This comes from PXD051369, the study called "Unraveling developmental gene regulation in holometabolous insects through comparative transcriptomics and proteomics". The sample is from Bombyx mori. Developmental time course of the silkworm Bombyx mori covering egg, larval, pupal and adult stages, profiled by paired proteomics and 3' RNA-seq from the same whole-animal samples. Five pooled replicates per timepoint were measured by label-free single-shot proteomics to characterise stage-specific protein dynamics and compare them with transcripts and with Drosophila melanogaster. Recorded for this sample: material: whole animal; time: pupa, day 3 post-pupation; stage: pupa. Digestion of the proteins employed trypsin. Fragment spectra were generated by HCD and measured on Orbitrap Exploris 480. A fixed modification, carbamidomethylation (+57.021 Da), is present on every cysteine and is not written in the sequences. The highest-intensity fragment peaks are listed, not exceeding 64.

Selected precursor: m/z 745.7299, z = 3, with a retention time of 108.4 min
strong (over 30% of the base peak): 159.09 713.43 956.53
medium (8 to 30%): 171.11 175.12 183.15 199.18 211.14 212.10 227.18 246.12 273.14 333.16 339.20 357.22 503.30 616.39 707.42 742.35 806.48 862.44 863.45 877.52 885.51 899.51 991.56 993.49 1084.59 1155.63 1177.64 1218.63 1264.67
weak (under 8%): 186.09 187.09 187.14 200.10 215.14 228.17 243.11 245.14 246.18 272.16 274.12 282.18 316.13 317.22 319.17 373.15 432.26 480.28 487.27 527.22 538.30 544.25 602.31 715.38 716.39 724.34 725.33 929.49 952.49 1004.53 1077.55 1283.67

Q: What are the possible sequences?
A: QGFPNPTPIQAQGWPIALSGR - 0.99

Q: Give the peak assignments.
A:
y7	713.43
imm(W)	159.09
y9	956.53
internal-PI-CO	183.15
y5	503.30
internal-PIQ	339.20
b3	333.16
y11	1155.63
internal-PN	212.10
b7	742.35
internal-PI	211.14
y1	175.12
y10	1084.59
y8	899.51
y6	616.39
b2	186.09
b5	544.25
internal-PIA	282.18
b7-NH3	725.33
y3	319.17
internal-ALS	272.16
b7-H2O	724.34
y4	432.26
b9	952.49
internal-QA	200.10
b5-NH3	527.22
b3-NH3	316.13
internal-PIQAQ	538.30
Apparently also in the isolation window: LLSWNAVNLYGLK/2 at m/z 745.92, with b2 227.18, y3 317.22, y4 480.28, y7 806.48, y8 877.52, y9 991.56, y10 1177.64, y11 1264.67